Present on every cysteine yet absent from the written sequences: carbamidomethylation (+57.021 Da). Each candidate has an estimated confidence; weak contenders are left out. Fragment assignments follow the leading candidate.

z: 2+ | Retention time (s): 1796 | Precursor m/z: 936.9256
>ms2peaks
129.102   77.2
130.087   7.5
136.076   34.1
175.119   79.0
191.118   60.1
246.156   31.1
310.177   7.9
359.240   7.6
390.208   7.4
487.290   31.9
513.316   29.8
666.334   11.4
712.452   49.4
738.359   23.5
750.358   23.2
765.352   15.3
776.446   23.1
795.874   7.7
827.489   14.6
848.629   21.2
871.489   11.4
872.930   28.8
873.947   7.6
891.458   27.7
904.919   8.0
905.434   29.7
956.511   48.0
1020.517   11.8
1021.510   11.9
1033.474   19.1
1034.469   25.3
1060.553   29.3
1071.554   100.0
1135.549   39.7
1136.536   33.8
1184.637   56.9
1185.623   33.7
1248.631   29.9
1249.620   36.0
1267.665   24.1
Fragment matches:
175.119 y1
246.156 y2
359.240 y3
776.446 y7
1020.517 y9
1135.549 y10
1248.631 y11
513.316 y5-CH4SO
712.452 y7-CH4SO
956.511 y9-CH4SO
191.118 a2
Top candidate: AFDGSM(+15.99)LDEDAKAM(+15.99)LAR [0.99]
Mods: oxidation on M6 and oxidation on M14; Formula: C77H125N21O29S2; Theoretical neutral mass: 1871.8393 Da; Intensity explained: 35%; Cleavages seen: 7 of 16; Source protein: Calcium-transporting ATPase (LMXM_07_0650, E9AL78); Residues the ladder does not order: A1-M6, E9-D10, A11-M14

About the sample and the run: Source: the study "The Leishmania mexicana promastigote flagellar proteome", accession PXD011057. Organism(s): Leishmania mexicana MHOM/GT/2001/U1103. The study defines the protein composition of the Leishmania mexicana promastigote flagellum. Promastigotes were deflagellated by calcium shock and mechanical shearing; isolated flagella and deflagellated cell bodies were each split into detergent-soluble and detergent-insoluble fractions, and the four fractions were compared by label-free spectral index quantitation (SINQ) to find proteins enriched in each. Conditions of this sample: run type: fraction series; time: promastigote stage; material: deflagellated cell bodies; extract: detergent-soluble (1% octylglucoside supernatant); fraction: gel slice 3. Digestion: trypsin. Run on Q Exactive.